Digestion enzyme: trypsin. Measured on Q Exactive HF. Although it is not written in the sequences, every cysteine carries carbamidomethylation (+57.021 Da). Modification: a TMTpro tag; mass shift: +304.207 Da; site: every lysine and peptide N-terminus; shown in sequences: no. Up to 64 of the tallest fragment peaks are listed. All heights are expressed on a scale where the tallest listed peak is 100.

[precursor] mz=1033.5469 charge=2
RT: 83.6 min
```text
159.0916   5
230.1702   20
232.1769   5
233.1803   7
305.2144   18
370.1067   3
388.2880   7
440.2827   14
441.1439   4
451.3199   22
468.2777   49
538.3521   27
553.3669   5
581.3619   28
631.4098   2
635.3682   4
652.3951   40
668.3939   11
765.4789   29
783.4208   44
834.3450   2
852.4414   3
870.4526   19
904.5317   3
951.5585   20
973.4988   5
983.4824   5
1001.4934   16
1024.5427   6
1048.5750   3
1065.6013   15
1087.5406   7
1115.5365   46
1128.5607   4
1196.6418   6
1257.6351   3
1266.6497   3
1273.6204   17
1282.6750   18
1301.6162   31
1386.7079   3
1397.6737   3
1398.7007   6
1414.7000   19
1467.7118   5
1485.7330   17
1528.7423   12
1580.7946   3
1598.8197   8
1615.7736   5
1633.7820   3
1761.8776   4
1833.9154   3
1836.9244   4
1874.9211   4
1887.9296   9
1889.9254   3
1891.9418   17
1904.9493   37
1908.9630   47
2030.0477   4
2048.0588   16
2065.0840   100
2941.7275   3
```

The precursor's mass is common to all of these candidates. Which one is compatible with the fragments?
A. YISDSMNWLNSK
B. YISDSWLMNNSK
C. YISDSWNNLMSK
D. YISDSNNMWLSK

A, namely YISDSMNWLNSK.

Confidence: 0.99
Assignments:
ion	m/z
imm. W	159.0916
tag ion	305.2144
a1	440.2827
y1	451.3199
b1	468.2777
y2	538.3521
a2	553.3669
b2	581.3619
y3-NH3	635.3682
y3	652.3951
b3	668.3939
y4	765.4789
b4	783.4208
b5-H2O	852.4414
b5	870.4526
y5	951.5585
a6	973.4988
b6-H2O	983.4824
b6	1001.4934
parent-H2O++	1024.5427
y6-NH3	1048.5750
y6	1065.6013
a7	1087.5406
b7	1115.5365
y7	1196.6418
y8-NH3	1266.6497
a8	1273.6204
b8	1301.6162
a9	1386.7079
b9-NH3	1397.6737
y9	1398.7007
b9	1414.7000
y10-H2O	1467.7118
y10	1485.7330
b10	1528.7423
y11-H2O	1580.7946
y11	1598.8197
b11	1615.7736